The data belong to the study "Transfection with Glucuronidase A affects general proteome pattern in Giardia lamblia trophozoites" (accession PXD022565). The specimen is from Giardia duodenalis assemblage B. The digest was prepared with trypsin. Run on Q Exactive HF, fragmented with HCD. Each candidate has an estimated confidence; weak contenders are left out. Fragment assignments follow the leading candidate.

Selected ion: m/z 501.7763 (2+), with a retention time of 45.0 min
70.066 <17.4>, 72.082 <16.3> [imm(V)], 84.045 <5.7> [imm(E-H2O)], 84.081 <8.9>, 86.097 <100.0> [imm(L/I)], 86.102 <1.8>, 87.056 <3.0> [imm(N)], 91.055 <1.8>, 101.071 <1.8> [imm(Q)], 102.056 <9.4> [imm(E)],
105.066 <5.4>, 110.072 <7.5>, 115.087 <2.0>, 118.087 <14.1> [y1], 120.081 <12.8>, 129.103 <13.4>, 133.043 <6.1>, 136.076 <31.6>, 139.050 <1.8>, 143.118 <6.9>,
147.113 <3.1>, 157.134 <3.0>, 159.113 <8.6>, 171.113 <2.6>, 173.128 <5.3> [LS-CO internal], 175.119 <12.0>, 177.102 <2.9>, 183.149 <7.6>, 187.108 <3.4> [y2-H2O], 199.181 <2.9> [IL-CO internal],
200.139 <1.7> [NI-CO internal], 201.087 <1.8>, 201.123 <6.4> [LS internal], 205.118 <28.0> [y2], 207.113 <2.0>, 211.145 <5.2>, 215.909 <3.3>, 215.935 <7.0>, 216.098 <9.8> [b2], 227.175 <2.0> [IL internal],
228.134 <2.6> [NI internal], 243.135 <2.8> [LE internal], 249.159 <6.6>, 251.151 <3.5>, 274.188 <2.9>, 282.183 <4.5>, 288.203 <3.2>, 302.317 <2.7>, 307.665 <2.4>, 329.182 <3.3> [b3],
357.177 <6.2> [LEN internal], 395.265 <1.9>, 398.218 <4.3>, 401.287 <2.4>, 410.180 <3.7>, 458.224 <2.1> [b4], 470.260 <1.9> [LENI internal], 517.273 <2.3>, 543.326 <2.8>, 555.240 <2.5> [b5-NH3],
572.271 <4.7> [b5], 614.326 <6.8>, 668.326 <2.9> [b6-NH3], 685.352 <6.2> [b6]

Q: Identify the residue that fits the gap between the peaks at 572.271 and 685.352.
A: The match is leucine or isoleucine (L/I): gap 113.081, residue mass 113.084.

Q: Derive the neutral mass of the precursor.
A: From (m/z − 1.00728) × 2 we get 1001.538 Da.

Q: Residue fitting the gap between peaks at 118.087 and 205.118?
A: Gap: 87.031 | Match: serine (S) | Residue mass: 87.032

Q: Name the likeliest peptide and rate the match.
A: SQLENILSV, very high